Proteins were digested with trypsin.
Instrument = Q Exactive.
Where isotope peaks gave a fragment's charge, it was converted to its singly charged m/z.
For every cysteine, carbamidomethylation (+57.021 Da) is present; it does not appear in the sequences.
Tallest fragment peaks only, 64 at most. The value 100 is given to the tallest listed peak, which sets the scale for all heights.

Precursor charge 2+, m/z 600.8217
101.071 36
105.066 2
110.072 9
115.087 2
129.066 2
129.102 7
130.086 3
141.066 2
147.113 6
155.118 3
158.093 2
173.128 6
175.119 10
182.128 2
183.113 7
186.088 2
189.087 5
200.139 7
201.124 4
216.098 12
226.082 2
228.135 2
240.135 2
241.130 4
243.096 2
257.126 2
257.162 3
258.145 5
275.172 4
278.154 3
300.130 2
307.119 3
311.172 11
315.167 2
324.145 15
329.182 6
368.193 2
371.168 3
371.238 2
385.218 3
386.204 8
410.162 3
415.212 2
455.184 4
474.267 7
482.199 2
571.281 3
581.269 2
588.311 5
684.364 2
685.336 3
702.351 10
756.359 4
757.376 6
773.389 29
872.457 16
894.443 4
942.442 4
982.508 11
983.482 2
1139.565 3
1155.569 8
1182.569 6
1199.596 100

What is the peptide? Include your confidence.
LSQVANNAQQK
Chance of being right: 0.99

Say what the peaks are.
101.071 imm Q, 129.102 y1-H2O, 130.086 y1-NH3, 147.113 y1, 173.128 a2, 183.113 b2-H2O, 201.124 b2, 257.162 y2-H2O, 258.145 y2-NH3, 275.172 y2, 300.130 internal-ANN, 311.172 b3-H2O, 315.167 internal-SQV, 329.182 b3, 371.168 internal-ANNA, 385.218 y3-H2O, 386.204 y3-NH3, 474.267 y4, 571.281 y5-NH3, 588.311 y5, 702.351 y6, 756.359 y7-NH3, 773.389 y7, 872.457 y8, 983.482 y9-NH3

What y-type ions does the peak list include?
y1, y2, y4, y5, y6, y7 and y8.

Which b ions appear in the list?
b2 and b3.